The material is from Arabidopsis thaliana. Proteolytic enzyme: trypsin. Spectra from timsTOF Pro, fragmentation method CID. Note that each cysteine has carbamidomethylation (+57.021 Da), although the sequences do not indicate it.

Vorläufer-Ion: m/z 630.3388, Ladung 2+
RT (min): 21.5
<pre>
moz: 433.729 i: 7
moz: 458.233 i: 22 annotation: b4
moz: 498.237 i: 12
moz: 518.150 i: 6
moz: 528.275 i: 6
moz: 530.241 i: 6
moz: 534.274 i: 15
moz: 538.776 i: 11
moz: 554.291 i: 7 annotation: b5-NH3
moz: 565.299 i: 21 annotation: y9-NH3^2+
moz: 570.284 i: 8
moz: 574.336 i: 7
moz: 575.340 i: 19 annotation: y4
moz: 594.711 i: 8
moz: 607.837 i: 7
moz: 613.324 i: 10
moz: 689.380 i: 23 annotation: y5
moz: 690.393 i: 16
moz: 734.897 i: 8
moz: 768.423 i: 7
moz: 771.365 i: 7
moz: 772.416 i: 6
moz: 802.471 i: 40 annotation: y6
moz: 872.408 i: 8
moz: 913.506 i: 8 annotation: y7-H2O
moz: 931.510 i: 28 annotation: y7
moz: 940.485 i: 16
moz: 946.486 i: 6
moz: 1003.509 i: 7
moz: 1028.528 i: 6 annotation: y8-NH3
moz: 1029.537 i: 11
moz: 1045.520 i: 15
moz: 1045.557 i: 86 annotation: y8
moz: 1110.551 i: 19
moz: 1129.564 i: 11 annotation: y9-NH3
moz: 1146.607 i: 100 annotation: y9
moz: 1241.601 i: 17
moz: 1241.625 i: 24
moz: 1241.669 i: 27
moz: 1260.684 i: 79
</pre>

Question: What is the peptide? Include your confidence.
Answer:
1) ITNEINNWKK (99%)

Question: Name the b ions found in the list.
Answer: b4.

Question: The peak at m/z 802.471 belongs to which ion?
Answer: Peak at m/z 802.471, assigned y6: the last 6 residues (INNWKK), charge 1+.

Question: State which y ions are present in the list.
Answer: y4, y5, y6, y7, y8 and y9.